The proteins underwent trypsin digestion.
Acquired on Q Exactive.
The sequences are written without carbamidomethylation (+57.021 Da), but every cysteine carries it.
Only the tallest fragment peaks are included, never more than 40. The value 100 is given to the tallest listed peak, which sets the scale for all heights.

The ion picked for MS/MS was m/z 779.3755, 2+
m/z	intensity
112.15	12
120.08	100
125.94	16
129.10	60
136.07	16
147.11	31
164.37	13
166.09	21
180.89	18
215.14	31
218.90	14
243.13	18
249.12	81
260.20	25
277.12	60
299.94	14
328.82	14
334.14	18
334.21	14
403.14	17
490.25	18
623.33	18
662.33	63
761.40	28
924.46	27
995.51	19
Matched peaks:
m/z 120.08: immonium F
m/z 129.10: y1-H2O
m/z 136.07: immonium Y
m/z 147.11: y1
m/z 249.12: a2
m/z 260.20: y2
m/z 277.12: b2
m/z 334.14: b3
m/z 403.14: internal ATDD
m/z 490.25: y4
m/z 662.33: y6
m/z 761.40: y7
m/z 924.46: y8
m/z 995.51: y9
Call: FEGTQAYVATDDLK
Assignment confidence: near certain, 99%
Runners-up: none in contention
Elemental formula: C69H104N16O25 | Mass error: +0.4 ppm | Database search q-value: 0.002 | Precursor neutral mass: 1556.736 Da | Order not shown by the fragments: F1-E2, T4-Q5, A9-T10